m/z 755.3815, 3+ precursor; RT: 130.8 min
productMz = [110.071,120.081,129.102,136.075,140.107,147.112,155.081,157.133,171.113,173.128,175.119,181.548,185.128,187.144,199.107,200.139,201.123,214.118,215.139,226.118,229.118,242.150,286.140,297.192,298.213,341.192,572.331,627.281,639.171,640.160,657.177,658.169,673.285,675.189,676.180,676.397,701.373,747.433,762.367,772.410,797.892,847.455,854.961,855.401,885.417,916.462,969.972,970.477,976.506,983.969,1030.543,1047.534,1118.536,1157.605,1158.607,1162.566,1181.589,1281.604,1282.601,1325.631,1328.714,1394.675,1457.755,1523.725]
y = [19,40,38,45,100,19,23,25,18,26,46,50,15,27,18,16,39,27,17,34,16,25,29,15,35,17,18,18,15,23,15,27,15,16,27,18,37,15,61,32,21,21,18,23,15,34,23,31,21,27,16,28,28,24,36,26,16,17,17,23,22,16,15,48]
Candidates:
#1 LK[Propionyl]GTVGEPTYDAEFQHFLR	0.90
PTMs: propionylation on K2
Calculated monoisotopic mass: 2263.1273 Da
Bonds covered: 10 of 18
Organism: Homo sapiens
Annotated peaks:
ion	m/z
H immonium	110.071
F immonium	120.081
Y immonium	136.075
y1	175.119
internal VGE	286.140
b2	298.213
y4	572.331
y12^2+	762.367
y6	847.455
y14^2+	855.401
y7	976.506
y17^2+	983.969
y8	1047.534
y9	1162.566
y10	1325.631
y12	1523.725

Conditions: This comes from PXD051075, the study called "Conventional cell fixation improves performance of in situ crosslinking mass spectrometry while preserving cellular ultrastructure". The study's record names Escherichia coli and Homo sapiens. Sample details: strain: A549; material: cells; treatment: 4% formaldehyde fixation; dose: 1 mM labeling reagent; time: 30 min labeling; medium: Ham's F-12K with 10% FBS. For digestion, trypsin was used. Measured on Orbitrap Eclipse (HCD).